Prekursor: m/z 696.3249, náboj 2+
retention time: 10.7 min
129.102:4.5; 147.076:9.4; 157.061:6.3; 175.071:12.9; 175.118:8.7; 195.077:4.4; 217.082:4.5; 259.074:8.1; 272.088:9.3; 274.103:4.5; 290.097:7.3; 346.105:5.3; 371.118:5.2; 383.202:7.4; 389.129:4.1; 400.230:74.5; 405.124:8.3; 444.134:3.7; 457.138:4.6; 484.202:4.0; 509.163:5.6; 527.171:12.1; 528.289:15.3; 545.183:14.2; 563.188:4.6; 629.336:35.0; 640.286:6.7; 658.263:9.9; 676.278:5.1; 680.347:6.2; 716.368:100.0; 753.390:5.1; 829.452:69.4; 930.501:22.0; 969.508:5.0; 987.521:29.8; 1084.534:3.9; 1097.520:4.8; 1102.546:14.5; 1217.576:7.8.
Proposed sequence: SSDDGTLSTQPGAR
Confidence: secure
Chemical formula: C54H90N18O25
Theoretical neutral mass: 1390.6325 Da
Explained intensity: 85%
Bond coverage: 10 of 13
Order not shown by the fragments: P11-A13
Annotation: 147.076 a2, 157.061 b2-H2O, 175.071 b2, 175.118 y1, 272.088 b3-H2O, 274.103 int. DGT, 290.097 b3, 383.202 y4-NH3, 389.129 int. DDGT, 400.230 y4, 405.124 b4, 444.134 b5-H2O, 528.289 y5, 545.183 b6-H2O, 629.336 y6, 658.263 b7-H2O, 676.278 b7, 716.368 y7, 829.452 y8, 930.501 y9, 969.508 y10-H2O, 987.521 y10, 1084.534 y11-H2O, 1102.546 y11, 1217.576 y12

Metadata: The proteins were cleaved with trypsin. Fragmentation method: HCD.